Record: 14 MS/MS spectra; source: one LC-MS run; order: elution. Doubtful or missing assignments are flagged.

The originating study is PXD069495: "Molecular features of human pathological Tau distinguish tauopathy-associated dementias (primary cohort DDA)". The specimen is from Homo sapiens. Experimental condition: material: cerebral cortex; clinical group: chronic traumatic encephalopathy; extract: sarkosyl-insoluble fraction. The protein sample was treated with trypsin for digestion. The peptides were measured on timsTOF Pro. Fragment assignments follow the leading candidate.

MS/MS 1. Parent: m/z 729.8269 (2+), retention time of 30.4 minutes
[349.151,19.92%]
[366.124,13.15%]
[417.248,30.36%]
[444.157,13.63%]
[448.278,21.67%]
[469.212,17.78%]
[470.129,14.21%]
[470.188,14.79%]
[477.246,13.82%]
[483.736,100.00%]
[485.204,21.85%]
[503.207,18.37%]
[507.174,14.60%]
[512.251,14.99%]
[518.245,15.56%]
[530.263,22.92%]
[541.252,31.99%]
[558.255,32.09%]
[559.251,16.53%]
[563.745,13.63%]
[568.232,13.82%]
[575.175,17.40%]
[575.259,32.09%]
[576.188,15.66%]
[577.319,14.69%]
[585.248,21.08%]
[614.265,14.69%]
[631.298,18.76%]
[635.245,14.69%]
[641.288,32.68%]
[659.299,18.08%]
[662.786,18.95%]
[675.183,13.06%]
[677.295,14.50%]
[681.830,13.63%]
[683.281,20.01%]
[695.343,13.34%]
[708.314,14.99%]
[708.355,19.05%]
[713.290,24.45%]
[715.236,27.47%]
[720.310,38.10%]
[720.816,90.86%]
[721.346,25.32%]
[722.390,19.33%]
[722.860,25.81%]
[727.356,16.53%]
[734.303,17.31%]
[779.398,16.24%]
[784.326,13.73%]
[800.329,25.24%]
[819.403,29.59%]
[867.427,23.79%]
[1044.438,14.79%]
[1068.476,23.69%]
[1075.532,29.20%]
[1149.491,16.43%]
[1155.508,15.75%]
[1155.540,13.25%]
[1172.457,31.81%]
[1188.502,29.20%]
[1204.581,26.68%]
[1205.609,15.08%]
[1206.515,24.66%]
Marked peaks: 448.278 is y4, 575.175 is b5-NH3, 577.319 is y5, 708.355 is y6, 720.310 is parent-H2O^2+, 720.816 is parent-NH3^2+, 779.398 is y7, 1068.476 is y10, 1155.508 is y11
Suggested sequence: QC[+71.0371]SDSSAMESLTK isolated at M+1, 0.85

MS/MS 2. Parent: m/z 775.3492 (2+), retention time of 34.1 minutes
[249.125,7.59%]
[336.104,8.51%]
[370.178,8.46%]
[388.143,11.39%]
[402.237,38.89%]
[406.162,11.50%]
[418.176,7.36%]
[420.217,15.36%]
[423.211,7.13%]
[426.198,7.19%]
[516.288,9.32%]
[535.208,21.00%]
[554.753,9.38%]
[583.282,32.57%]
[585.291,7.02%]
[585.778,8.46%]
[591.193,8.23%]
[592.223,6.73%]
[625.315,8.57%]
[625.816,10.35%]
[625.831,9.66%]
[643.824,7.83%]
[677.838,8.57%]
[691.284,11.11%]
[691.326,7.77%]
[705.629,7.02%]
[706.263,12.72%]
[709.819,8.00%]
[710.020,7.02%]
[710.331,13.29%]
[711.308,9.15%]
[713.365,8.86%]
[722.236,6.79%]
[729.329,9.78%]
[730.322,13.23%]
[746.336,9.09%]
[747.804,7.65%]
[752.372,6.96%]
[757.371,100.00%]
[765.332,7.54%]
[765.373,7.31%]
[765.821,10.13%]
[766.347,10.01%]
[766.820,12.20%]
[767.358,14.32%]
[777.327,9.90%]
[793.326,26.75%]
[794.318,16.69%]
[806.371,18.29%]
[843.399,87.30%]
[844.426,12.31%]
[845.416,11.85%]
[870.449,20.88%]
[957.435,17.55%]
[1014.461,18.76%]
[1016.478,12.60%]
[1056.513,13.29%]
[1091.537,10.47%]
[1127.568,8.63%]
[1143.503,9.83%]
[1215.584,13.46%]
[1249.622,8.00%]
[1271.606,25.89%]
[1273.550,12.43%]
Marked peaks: 336.104 is b3, 370.178 is y7-H2O^2+, 402.237 is y4, 591.193 is b6-H2O, 709.819 is y14^2+, 757.371 is y7, 766.347 is parent-H2O^2+, 766.820 is parent-NH3^2+, 793.326 is b8, 870.449 is y8, 1056.513 is y10, 1127.568 is y11, 1271.606 is y13
Suggested sequence: MM[+15.9949]GSADALPEEPSAK, 0.70 or M[+15.9949]MGSADALPEEPSAK, 0.30

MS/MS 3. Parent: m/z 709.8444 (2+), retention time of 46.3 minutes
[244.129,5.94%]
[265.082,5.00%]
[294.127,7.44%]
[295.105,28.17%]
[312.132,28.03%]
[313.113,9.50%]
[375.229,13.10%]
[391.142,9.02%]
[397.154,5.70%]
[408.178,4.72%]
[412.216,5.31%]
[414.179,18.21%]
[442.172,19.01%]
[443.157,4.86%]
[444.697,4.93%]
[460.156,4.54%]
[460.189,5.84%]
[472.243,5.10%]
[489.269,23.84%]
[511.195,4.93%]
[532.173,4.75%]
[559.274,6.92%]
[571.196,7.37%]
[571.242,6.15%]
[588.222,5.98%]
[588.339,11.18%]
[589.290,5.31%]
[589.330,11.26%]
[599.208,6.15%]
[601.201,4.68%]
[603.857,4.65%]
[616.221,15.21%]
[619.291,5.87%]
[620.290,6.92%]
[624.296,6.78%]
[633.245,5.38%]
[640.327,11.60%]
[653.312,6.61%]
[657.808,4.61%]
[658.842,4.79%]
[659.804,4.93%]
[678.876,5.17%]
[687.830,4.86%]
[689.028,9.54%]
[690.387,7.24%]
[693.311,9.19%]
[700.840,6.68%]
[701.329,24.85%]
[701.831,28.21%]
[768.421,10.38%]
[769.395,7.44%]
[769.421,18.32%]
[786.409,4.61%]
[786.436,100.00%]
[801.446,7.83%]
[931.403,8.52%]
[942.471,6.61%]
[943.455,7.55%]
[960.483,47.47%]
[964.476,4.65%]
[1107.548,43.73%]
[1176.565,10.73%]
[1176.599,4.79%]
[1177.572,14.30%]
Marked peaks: 244.129 is y2-H2O, 295.105 is b3-NH3, 312.132 is b3, 375.229 is y3, 391.142 is int S[-18.0106]FC[+71.0371], 442.172 is b4-NH3, 472.243 is y4-NH3, 489.269 is y4, 588.339 is y5, 616.221 is b5-NH3, 633.245 is b5, 640.327 is int PTVNLD, 700.840 is parent-H2O^2+, 701.329 is parent-NH3^2+, 701.831 is parent-NH3^2+ isotope, 768.421 is y7-H2O, 769.421 is y7-NH3, 786.436 is y7, 942.471 is y8-H2O, 943.455 is y8-NH3, 960.483 is y8, 1107.548 is y9, 1176.565 is y10, 1177.572 is y10 isotope
Suggested sequence: NQS[-18.0106]FC[+71.0371]PTVNLDK, 0.90

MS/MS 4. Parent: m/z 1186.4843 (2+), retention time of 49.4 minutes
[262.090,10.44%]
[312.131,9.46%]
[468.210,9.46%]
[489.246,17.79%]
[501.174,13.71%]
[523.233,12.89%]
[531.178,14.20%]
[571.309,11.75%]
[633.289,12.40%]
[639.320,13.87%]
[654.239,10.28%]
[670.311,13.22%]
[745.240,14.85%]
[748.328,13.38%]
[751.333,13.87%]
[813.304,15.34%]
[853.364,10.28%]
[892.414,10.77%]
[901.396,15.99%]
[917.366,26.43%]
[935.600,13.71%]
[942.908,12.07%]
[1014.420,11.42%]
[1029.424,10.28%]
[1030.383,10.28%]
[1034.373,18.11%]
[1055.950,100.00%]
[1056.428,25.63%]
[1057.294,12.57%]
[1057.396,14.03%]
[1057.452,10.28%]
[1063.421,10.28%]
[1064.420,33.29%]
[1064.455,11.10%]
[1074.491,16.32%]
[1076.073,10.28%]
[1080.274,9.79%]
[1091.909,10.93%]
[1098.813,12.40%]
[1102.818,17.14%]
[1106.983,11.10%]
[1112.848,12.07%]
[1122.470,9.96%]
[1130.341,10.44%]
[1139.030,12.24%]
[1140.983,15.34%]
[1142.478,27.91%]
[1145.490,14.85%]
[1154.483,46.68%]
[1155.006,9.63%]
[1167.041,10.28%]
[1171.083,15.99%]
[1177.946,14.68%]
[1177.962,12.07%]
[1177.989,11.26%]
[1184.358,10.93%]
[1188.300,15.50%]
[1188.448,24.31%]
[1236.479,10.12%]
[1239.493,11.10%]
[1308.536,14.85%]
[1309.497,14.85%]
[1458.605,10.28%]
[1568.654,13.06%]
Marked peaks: 262.090 is b2, 489.246 is y5, 531.178 is b5, 633.289 is y7, 748.328 is y8, 853.364 is b9-CH4SO, 917.366 is b9, 1055.950 is y22^2+, 1057.452 is b11-CH4SO, 1064.420 is b10, 1154.483 is parent-CH4SO^2+, 1177.962 is parent-NH3^2+, 1236.479 is b12, 1308.536 is y14, 1568.654 is y16
Suggested sequence: NM[+15.9949]PGDSADLFGDGTTEDGSAAN[+0.9840]GR, 0.55

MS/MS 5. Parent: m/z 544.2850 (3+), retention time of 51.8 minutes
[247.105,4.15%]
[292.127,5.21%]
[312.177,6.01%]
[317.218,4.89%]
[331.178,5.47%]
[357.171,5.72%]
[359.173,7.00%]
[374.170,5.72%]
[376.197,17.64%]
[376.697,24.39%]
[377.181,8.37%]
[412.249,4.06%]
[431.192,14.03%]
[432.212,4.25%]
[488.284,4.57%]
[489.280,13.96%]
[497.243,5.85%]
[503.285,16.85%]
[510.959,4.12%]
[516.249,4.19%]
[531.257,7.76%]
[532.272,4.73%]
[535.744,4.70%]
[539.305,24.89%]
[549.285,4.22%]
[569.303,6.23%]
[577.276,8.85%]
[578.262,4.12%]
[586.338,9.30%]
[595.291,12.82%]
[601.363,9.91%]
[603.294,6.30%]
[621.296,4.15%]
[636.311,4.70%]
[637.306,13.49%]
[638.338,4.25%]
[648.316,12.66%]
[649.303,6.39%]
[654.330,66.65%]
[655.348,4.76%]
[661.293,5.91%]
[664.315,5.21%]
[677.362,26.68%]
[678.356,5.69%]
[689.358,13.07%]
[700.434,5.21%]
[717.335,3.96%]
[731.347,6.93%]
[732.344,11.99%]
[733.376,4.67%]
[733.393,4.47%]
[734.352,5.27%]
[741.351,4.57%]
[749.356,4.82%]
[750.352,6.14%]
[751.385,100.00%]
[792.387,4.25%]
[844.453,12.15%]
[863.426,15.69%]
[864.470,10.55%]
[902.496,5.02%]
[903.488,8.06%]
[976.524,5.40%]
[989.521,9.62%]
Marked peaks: 292.127 is b2, 312.177 is y2, 374.170 is b3-NH3, 376.197 is y6^2+, 377.181 is int GFAT, 431.192 is b4-NH3, 539.305 is y4, 577.276 is b5-H2O, 578.262 is b5-NH3, 595.291 is b5, 637.306 is y5-NH3, 648.316 is b6-H2O, 649.303 is b6-NH3, 654.330 is y5, 734.352 is y6-NH3, 749.356 is b7-H2O, 750.352 is b7-NH3, 751.385 is y6, 863.426 is b8-NH3, 864.470 is y7
Suggested sequence: QYVGFATLPN[+0.9840]QVHR, 0.95

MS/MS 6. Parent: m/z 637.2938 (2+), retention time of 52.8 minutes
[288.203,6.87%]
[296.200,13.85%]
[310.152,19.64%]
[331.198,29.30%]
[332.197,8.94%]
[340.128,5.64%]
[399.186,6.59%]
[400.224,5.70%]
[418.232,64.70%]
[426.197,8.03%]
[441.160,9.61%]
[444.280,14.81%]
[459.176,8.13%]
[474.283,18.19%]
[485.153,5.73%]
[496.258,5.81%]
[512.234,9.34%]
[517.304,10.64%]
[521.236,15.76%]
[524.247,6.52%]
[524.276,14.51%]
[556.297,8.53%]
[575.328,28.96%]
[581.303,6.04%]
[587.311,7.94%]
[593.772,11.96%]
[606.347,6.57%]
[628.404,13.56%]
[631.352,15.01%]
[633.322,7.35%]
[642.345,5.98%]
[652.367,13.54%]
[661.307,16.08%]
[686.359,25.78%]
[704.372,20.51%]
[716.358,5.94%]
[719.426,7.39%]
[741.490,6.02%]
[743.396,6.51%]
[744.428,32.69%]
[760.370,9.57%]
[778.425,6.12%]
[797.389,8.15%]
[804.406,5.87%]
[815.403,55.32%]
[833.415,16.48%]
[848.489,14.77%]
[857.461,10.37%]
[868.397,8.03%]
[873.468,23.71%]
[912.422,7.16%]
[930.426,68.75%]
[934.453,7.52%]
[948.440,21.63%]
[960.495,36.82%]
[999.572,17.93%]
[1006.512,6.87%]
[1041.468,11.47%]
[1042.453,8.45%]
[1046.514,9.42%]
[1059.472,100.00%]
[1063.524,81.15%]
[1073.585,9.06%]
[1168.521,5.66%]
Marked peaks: 288.203 is y2, 441.160 is b4-H2O, 459.176 is b4, 474.283 is y3, 485.153 is int EDE[-18.0106]E, 521.236 is y8-H2O^2+, 575.328 is y4, 686.359 is y5-H2O, 704.372 is y5, 797.389 is y6-H2O, 815.403 is y6, 912.422 is y7-H2O, 930.426 is y7, 1041.468 is y8-H2O, 1042.453 is y8-NH3, 1059.472 is y8
Suggested sequence: DVEDE[-18.0106]ETWIR, 0.75 or DVED[-18.0106]EETWIR, 0.05 or DVEDEE[-18.0106]TWIR, 0.05

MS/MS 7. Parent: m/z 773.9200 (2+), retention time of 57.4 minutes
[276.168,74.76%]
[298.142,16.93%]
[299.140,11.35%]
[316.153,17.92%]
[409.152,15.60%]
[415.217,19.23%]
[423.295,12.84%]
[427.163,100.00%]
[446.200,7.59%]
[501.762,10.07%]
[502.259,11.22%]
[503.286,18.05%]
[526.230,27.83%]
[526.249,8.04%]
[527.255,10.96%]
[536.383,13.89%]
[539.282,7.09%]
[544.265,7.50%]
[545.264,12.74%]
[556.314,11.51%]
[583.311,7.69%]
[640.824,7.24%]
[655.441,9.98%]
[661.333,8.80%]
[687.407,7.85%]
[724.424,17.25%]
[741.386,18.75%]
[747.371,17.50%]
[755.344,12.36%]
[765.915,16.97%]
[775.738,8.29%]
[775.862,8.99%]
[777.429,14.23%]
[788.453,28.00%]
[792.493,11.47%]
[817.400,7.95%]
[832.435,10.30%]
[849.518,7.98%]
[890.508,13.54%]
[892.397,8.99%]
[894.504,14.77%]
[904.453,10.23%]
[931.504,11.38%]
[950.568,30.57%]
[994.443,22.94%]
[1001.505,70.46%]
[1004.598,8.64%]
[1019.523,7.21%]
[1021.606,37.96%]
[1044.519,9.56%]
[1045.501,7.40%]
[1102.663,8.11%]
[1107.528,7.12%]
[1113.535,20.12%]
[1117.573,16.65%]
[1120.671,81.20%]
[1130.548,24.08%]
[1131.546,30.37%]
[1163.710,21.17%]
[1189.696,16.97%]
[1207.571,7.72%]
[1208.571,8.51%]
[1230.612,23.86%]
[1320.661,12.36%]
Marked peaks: 276.168 is y2, 409.152 is y3-H2O, 423.295 is b4-H2O, 427.163 is y3, 526.230 is y4, 536.383 is b5-H2O, 655.441 is b6, 755.344 is y7, 792.493 is b7, 849.518 is b8, 892.397 is y8, 950.568 is b9, 1021.606 is b10, 1102.663 is b11-H2O, 1120.671 is b11, 1207.571 is y11, 1208.571 is y11 isotope, 1320.661 is y12
Suggested sequence: LILTLTHGTAVC[+47.9847]TR, 0.85

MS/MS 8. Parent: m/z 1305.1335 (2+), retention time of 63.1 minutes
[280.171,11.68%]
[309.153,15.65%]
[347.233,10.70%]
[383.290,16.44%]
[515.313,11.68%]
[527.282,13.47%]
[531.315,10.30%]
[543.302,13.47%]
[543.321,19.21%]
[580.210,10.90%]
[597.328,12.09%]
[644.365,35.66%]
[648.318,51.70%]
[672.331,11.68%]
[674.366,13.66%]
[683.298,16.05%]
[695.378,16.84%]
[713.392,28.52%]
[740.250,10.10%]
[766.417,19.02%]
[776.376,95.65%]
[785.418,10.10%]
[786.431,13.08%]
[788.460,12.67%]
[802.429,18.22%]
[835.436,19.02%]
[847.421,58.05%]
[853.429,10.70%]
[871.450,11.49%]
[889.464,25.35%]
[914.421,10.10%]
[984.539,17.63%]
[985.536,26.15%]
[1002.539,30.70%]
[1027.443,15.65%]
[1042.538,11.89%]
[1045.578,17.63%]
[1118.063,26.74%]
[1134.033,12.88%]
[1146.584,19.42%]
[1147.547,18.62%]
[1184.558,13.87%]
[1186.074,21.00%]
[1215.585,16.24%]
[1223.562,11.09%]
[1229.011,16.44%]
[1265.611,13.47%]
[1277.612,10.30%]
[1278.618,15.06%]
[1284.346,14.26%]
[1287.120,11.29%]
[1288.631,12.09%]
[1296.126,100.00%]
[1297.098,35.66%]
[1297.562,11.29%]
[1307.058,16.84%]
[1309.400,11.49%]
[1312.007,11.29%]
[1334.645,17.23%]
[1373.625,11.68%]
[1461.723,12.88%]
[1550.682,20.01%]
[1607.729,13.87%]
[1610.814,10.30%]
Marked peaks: 347.233 is y3, 543.321 is b5, 644.365 is b6, 648.318 is y6, 713.392 is b7-H2O, 776.376 is y7, 785.418 is b8-NH3, 802.429 is b8, 847.421 is y8, 871.450 is b9-H2O, 889.464 is b9, 984.539 is b10-H2O, 985.536 is b10-NH3, 1002.539 is b10, 1042.538 is b11-NH3, 1134.033 is y23^2+, 1146.584 is b12, 1184.558 is y24^2+, 1296.126 is parent-H2O^2+, 1461.723 is b15, 1550.682 is y15, 1607.729 is y16
Suggested sequence: IQTSLTSASLGSADEN[+0.9840]SVAQADDSLK, 0.40

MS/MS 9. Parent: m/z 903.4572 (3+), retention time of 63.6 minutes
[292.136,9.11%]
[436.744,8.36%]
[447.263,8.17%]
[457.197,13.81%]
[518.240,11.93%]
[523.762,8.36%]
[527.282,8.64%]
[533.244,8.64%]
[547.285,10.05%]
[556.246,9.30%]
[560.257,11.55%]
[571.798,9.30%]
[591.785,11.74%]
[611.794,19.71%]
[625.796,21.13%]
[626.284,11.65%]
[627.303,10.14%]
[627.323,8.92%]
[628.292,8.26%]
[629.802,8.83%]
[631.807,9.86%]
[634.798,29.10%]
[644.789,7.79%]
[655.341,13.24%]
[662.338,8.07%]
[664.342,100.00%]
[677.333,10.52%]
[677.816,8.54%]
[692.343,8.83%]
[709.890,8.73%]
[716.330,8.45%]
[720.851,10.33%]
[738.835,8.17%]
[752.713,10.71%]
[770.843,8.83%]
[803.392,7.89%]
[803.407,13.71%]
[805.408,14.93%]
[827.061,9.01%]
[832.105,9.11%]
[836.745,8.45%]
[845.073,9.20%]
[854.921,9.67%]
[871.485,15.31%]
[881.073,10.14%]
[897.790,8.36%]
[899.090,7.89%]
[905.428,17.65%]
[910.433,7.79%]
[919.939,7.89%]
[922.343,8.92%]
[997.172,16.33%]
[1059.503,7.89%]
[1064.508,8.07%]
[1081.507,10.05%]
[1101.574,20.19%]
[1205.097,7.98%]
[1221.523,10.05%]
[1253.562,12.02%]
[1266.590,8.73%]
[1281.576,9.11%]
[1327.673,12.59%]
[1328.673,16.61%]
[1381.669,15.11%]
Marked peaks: 625.796 is b11-H2O^2+, 626.284 is b11-NH3^2+, 634.798 is b11^2+, 655.341 is y12-H2O^2+, 664.342 is y12^2+, 854.921 is b15^2+, 871.485 is y8, 897.790 is parent-NH3^3+, 910.433 is b16-H2O^2+, 1101.574 is y10, 1205.097 is y22^2+, 1327.673 is y12, 1328.673 is y12 isotope, 1381.669 is b12
Suggested sequence: WIEGTNHEITSIPETEPLQSPTTK, 0.85

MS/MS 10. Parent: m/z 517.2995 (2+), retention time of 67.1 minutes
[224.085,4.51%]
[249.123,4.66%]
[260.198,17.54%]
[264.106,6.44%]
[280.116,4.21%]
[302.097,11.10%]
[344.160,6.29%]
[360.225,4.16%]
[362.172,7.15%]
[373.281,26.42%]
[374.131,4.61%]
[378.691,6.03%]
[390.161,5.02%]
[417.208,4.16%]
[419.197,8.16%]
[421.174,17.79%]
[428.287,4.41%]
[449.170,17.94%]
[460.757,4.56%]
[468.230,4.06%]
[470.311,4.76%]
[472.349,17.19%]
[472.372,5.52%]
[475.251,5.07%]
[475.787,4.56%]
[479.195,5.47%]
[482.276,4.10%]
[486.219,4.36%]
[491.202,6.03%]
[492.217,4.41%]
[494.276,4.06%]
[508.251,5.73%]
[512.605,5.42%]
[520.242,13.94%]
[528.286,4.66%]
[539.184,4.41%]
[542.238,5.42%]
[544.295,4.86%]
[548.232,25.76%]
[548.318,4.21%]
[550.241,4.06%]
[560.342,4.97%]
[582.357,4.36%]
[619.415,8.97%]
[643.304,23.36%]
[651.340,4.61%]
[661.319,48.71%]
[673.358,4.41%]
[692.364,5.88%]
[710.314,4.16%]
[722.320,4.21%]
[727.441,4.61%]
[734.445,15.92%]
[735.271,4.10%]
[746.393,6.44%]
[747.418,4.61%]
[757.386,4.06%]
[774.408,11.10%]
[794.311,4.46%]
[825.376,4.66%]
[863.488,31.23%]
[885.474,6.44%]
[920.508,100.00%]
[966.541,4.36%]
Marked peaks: 260.198 is y2, 302.097 is int GED, 360.225 is int FVL, 362.172 is int DFV, 373.281 is y3, 449.170 is int GEDF, 460.757 is y8^2+, 472.349 is y4, 475.251 is int DFVL, 619.415 is y5, 643.304 is b6-H2O, 661.319 is b6, 734.445 is y6, 774.408 is b7, 863.488 is y7, 920.508 is y8
Suggested sequence: IGEDFVLLK, 0.99

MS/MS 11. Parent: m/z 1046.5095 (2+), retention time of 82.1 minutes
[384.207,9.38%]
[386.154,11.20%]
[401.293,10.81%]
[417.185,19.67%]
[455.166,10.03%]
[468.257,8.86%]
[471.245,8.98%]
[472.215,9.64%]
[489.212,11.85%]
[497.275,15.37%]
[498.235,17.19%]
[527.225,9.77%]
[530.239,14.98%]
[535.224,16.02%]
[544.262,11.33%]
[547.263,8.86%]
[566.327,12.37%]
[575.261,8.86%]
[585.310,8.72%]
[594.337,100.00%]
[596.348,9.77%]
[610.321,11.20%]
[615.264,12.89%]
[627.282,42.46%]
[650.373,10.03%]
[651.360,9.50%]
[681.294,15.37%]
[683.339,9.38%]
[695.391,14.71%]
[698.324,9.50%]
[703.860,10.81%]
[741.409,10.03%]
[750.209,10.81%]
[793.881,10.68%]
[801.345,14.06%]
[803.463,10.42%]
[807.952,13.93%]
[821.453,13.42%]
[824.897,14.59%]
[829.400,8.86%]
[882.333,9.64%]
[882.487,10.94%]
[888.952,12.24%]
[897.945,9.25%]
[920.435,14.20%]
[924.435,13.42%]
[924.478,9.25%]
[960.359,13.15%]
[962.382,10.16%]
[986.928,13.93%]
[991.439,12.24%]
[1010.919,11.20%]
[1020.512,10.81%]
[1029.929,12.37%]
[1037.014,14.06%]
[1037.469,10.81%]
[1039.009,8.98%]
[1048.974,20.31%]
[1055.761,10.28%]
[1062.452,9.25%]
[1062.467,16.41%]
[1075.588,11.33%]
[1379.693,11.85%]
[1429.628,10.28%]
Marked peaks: 497.275 is y4, 498.235 is b4, 530.239 is int QNWT, 594.337 is y5, 627.282 is b5, 695.391 is y6, 698.324 is int PAQNWT, 801.345 is b7, 888.952 is y16-H2O^2+, 897.945 is y16^2+
Suggested sequence: [-18.0106]-EWSLESSPAQNWTPPQPR, 0.35

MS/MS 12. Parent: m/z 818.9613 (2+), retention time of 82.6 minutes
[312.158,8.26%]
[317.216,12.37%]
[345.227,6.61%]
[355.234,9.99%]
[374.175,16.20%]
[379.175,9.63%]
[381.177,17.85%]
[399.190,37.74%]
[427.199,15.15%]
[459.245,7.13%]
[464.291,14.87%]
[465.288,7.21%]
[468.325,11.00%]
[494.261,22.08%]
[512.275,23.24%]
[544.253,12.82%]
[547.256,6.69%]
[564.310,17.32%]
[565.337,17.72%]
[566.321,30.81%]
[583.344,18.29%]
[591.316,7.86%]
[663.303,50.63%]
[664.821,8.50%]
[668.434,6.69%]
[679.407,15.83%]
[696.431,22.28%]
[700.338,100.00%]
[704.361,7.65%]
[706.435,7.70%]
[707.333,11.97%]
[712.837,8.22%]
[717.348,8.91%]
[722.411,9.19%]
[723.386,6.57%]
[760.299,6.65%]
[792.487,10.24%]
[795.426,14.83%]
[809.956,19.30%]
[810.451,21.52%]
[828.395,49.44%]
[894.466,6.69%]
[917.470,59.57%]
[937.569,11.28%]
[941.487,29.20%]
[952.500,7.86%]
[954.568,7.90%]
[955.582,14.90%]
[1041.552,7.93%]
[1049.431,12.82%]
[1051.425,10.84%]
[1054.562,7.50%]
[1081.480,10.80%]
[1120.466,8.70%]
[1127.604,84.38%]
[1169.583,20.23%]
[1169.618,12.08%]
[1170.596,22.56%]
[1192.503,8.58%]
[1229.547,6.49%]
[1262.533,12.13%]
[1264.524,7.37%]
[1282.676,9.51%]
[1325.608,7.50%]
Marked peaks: 355.234 is b3, 565.337 is b5-H2O, 566.321 is b5-NH3, 583.344 is b5, 668.434 is a6, 679.407 is b6-NH3, 696.431 is b6, 700.338 is y6, 792.487 is b7-NH3, 809.956 is parent-H2O^2+, 810.451 is parent-NH3^2+, 828.395 is y7, 937.569 is b8, 941.487 is y8, 1054.562 is y9, 1169.583 is y10, 1170.596 is y10 isotope, 1282.676 is y11
Suggested sequence: QLLLDILQPQQN[+0.9840]GR, 0.70 or QLLLDILQPQ[+0.9840]QNGR, 0.10 or QLLLDILQPQQ[+0.9840]NGR, 0.05

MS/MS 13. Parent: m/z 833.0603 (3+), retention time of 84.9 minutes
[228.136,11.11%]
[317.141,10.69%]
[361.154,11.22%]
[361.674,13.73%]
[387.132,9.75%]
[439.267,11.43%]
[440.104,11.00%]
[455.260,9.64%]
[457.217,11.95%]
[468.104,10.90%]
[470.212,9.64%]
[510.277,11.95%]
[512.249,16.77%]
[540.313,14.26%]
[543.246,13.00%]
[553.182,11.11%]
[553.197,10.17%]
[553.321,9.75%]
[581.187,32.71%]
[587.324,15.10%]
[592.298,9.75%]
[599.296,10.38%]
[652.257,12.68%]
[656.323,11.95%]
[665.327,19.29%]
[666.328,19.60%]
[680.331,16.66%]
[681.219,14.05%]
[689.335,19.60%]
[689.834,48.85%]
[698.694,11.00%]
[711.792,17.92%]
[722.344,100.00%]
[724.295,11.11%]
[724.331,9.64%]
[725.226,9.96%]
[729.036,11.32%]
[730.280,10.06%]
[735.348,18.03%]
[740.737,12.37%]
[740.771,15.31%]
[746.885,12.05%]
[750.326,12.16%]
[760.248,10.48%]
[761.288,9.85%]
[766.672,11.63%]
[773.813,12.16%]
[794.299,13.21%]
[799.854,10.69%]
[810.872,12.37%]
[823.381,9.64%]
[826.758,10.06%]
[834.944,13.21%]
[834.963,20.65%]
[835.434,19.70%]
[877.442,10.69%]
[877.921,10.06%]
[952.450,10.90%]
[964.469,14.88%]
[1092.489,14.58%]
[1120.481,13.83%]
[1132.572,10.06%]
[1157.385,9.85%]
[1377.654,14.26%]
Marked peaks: 228.136 is int IGG, 361.674 is y8^2+, 440.104 is a5, 468.104 is b5, 581.187 is b6, 665.327 is y7, 680.331 is y15-H2O^2+, 689.335 is y15^2+, 722.344 is y8, 794.299 is b8, 835.434 is y9, 964.469 is y10, 1120.481 is b11, 1377.654 is y15
Suggested sequence: GSDC[+47.9847]GIVNVNIPTSGAEIGGAFGGEK, 0.35

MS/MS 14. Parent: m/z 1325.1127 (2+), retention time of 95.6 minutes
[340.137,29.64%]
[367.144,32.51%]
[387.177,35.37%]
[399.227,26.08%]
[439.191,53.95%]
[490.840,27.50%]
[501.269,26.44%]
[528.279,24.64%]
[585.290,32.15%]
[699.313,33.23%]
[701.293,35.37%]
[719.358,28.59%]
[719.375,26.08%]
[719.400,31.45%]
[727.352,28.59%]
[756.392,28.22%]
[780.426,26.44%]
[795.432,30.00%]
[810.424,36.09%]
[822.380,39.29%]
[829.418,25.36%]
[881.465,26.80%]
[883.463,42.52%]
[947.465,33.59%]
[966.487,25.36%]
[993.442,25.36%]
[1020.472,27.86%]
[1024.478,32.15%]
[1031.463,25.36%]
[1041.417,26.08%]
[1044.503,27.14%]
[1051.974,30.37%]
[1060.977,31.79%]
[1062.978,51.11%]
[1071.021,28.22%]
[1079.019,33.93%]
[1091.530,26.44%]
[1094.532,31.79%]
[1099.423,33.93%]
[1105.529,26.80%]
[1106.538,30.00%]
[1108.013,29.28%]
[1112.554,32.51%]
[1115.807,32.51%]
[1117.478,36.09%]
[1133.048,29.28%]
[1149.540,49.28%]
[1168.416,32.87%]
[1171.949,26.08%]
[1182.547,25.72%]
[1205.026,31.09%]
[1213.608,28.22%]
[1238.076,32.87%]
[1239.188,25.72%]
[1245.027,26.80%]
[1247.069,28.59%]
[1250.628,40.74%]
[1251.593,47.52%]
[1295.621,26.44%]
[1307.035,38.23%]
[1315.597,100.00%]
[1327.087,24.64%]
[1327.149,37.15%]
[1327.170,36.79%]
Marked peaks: 399.227 is b4, 439.191 is y4, 585.290 is b6, 699.313 is y6, 795.432 is b8, 1094.532 is b11-H2O, 1112.554 is b11, 1117.478 is y20-NH3^2+, 1149.540 is b21^2+, 1182.547 is y21^2+, 1213.608 is b12, 1238.076 is y22-H2O^2+, 1247.069 is y22^2+, 1251.593 is b23^2+
Suggested sequence: GVEIEGPLSTETN[+0.9840]WDIAHM[+15.9949]ISGFE, 0.60 or GVEIEGPLSTETNWDIAHM[+15.9949]ISGFE isolated at M+1, 0.25